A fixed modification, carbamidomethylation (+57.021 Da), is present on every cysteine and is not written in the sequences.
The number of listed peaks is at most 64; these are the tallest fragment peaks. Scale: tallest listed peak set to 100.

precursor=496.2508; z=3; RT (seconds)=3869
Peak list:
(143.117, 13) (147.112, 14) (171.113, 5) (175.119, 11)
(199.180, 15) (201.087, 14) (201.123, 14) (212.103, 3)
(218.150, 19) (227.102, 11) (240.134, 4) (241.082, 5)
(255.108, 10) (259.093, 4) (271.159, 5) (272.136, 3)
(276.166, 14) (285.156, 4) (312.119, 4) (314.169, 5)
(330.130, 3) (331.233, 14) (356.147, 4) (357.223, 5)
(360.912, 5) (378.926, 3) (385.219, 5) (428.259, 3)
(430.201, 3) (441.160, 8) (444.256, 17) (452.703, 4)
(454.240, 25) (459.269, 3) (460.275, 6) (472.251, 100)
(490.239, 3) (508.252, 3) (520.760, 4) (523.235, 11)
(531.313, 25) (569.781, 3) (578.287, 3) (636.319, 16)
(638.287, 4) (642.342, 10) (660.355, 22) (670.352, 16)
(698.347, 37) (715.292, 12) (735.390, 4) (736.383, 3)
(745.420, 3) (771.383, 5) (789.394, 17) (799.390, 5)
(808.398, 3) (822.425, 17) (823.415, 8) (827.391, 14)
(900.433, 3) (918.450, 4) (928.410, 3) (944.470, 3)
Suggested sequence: DRLSPEEEAELAK (99%)
Modified residues: none | Calculated mass: 1485.7311 Da | Precursor mass error: -0.4 ppm | Bonds covered: 11 of 12 | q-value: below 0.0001
Marked peaks: 147.112: y1 | 201.087: internal EA | 201.123: y2-NH3 | 218.150: y2 | 227.102: internal PE | 241.082: internal EE-H2O | 255.108: b2-NH3 | 259.093: internal EE | 272.136: b2 | 285.156: b5²⁺ | 312.119: internal EEA-H2O | 314.169: internal AEL | 330.130: internal EEA | 331.233: y3 | 356.147: internal PEE | 357.223: a3 | 385.219: b3 | 444.256: a4 | 454.240: b4-H2O | 460.275: y4 | 472.251: b4 | 508.252: y9²⁺ | 531.313: y5 | 642.342: y6-H2O | 660.355: y6 | 670.352: a6 | 698.347: b6 | 771.383: y7-H2O | 789.394: y7 | 799.390: a7 | 827.391: b7 | 900.433: y8-H2O | 918.450: y8

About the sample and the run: Recorded for this sample: organism: Bdellovibrio bacteriovorus; material: cells; extract: whole cell extract; method: Q Exactive, HCD, 120 min gradient. Protease for the digest: trypsin. Tandem mass spectra were obtained by HCD.